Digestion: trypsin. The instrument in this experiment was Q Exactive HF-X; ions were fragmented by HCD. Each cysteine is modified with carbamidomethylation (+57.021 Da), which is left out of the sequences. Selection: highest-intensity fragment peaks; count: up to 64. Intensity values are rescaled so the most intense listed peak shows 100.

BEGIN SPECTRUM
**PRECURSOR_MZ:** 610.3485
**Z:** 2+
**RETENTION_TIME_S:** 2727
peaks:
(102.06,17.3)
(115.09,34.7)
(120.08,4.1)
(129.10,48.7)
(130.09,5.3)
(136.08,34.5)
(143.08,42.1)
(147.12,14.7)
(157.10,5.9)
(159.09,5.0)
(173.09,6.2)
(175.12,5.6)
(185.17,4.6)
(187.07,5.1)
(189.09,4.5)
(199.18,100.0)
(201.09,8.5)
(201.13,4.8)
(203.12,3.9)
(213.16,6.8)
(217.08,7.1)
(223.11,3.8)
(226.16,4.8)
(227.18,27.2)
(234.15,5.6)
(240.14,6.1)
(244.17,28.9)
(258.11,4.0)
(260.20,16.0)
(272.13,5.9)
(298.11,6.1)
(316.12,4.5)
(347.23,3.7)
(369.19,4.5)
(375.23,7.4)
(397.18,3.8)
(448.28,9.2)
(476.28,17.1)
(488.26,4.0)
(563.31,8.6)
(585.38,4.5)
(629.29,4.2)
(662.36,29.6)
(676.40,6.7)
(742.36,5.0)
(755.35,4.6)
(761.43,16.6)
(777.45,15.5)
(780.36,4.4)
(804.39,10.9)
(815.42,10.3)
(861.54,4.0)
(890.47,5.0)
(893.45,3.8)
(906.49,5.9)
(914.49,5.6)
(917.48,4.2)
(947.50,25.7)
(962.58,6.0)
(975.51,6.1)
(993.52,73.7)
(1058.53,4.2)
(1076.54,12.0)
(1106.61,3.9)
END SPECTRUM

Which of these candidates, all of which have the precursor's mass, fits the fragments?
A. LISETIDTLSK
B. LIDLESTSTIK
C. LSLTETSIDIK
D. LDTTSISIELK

A (LISETIDTLSK).

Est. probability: 90%
Fragment matches: 147.12 -> y1, 234.15 -> y2, 347.23 -> y3, 448.28 -> y4, 563.31 -> y5, 676.40 -> y6, 777.45 -> y7, 906.49 -> y8, 993.52 -> y9, 1106.61 -> y10, 227.18 -> b2, 129.10 -> y1-18, 130.09 -> y1-17, 975.51 -> y9-18, 488.26 -> y9-18(2+), 199.18 -> a2, 102.06 -> imm E
Likely co-fragmented peptide: AAEGEVWTDLK (2+, m/z 609.81): 143.08 -> b2, 260.20 -> y2, 272.13 -> b3, 375.23 -> y3, 476.28 -> y4, 662.36 -> y5, 761.43 -> y6, 890.47 -> y7, 947.50 -> y8, 1076.54 -> y9